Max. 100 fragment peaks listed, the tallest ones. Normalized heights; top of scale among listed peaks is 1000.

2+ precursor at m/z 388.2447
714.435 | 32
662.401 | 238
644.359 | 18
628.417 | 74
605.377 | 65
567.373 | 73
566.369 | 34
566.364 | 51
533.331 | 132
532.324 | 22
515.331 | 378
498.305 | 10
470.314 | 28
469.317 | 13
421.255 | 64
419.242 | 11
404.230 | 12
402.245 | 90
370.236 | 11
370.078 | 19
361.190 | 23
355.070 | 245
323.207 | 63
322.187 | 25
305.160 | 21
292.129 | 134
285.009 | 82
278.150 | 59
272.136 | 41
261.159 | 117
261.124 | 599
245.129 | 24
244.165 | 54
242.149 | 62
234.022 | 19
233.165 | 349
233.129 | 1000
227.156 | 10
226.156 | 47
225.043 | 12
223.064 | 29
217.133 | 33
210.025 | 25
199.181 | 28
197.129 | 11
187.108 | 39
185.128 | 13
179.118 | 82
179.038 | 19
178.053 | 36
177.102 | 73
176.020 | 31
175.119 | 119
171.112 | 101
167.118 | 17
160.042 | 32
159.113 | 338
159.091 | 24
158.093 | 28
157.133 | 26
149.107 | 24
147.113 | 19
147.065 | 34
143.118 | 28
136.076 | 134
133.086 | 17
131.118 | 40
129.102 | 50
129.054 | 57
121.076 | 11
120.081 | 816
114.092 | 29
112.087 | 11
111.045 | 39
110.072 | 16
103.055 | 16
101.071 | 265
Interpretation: LGALVFR [high, 95%]
Error: -0.5 ppm
Share of listed intensity explained: 22%
Stretches of unproven order: none
Ions assigned: 112.087 immonium R-NH3, 120.081 immonium F, 143.118 a(2)+, 158.093 y(1)-NH3+, 171.112 b(2)+, 175.119 y(1)+, 242.149 b(3)+, 305.160 y(2)-NH3+, 322.187 y(2)+, 404.230 y(3)-NH3+, 421.255 y(3)+, 605.377 y(5)+, 662.401 y(6)+

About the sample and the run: Digestion protease: trypsin. Source instrument: Orbitrap Fusion. The software merged each recognised isotope cluster into one peak at charge 1.